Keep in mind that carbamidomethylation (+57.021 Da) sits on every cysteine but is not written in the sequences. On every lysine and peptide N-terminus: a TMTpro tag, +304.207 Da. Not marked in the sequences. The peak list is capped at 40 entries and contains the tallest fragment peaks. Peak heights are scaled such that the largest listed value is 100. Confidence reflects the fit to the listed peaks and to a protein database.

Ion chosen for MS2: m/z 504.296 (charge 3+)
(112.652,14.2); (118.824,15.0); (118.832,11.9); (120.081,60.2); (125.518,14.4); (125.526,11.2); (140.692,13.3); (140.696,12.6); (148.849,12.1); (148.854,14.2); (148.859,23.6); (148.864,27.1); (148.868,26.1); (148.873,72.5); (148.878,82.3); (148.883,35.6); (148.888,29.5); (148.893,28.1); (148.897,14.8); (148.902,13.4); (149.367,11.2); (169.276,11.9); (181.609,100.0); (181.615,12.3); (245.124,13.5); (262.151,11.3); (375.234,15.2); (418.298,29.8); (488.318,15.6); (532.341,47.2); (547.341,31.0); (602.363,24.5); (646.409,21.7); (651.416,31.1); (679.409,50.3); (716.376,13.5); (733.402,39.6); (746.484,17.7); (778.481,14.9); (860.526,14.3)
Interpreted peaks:
ion	m/z
y2 +SR	262.15
y3 +L	375.23
y4 +I	488.32
y5 +N	602.36
y6 +M	733.40
b1 +L	418.30
b3 +GG	532.34
b4 +F	679.41
b5 +V	778.48
y2-NH3	245.12
y6-NH3	716.38
a4	651.42
F immonium	120.08
Sequence: LGGFVMNILSR (prob. 99%)
Formula: C62[13C]7H116N16[15N]2O17S | Monoisotopic mass: 1509.8662 Da | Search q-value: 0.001 | Protein match: Symplekin (SYMPK, Q92797) | Location: 1012-1022 | Measured neutral mass: 1509.866 Da

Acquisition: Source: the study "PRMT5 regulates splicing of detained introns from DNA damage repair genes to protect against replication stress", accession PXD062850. The sample originates from Homo sapiens. Conditions of this sample: material: Merkel cell carcinoma cells. Proteins were subjected to digestion with trypsin. MS instrument: Orbitrap Eclipse | fragmentation: HCD.